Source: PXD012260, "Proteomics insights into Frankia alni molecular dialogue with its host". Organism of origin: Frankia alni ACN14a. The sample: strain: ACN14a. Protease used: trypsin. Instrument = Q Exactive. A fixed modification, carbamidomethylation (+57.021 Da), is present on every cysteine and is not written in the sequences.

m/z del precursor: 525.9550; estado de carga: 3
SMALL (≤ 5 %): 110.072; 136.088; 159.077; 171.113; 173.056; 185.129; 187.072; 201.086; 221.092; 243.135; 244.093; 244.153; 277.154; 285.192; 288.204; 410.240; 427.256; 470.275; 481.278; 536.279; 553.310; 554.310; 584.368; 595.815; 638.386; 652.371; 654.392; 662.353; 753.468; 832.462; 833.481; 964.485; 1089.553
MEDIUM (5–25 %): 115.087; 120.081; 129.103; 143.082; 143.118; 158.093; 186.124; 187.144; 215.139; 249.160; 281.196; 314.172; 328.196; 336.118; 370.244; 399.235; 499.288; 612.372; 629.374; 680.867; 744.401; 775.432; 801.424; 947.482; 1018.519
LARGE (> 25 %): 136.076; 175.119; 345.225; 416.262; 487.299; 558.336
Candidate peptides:
* GKLAELYGDAAAAGIR (prob. 0.99)
Elemental formula: C69H114N20O22
Theoretical neutral mass: 1574.8417 Da
Share of listed intensity explained: 88%
Backbone bonds with an ion: 13 of 15
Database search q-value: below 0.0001
From protein: Triosephosphate isomerase (tpiA, Q0RH07)
Organism: Frankia alni
Order not shown by the fragments: G1-K2, L3-A4
Annotated peaks:
y5	487.299
immonium Y	136.076
y4	416.262
y6	558.336
y3	345.225
y1	175.119
y9	801.424
y7	629.374
b6	612.372
AA internal	143.082
AA-CO internal	115.087
b9	947.482
b2	186.124
y8	744.401
b5	499.288
LAE internal	314.172
YGD internal	336.118
b10	1018.519
b4	370.244
GI-CO internal	143.118
LY-CO internal	249.160
y4-NH3	399.235
y1-NH3	158.093
EL-CO internal	215.139
b3-H2O	281.196
y3-NH3	328.196
b7	775.432
b8	832.462
YG internal	221.092
GI internal	171.113
LA internal	185.129
b11-H2O^2	536.279
AE internal	201.086
y2	288.204
GDA internal	244.093
b5-H2O	481.278
LAEL internal	427.256
DA internal	187.072
GD internal	173.056
y10	964.485
b11	1089.553
LY internal	277.154
DA-CO internal	159.077
y5-NH3	470.275
y5^2	244.153
EL internal	243.135